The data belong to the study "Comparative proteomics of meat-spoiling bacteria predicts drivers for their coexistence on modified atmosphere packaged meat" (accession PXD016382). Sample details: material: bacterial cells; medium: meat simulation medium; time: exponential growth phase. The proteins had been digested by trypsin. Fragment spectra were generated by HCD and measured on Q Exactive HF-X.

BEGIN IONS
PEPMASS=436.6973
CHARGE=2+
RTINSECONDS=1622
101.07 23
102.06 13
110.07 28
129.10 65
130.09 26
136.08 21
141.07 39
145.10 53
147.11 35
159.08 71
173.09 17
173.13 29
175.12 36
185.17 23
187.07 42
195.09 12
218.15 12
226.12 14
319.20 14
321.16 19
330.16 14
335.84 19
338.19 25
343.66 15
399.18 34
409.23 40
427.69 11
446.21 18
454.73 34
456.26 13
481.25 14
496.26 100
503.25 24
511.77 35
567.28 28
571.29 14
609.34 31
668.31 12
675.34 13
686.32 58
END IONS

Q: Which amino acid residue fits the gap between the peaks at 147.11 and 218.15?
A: gap=71.04; residue=alanine (A); residue mass=71.04

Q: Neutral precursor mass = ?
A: Take the m/z, subtract 1.00728, multiply what remains by 2, and you get 871.380 Da.

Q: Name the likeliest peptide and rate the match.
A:
#1 GEDDHTAK 99%

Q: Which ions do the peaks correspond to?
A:
159.08	a2+
129.10	y1-H2O+
686.32	y6+
187.07	b2+
147.11	y1+
399.18	y7-H2O++
110.07	immonium H
130.09	y1-NH3+
343.66	y6++
319.20	y3+
571.29	y5+
456.26	y4+
102.06	immonium E
218.15	y2+
668.31	y6-H2O+
427.69	parent-H2O++

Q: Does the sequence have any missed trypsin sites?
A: None.

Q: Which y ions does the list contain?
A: y1, y2, y3, y4, y5 and y6.

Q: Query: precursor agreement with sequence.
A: Theory gives m/z 436.6909; the error is then +14.7 ppm.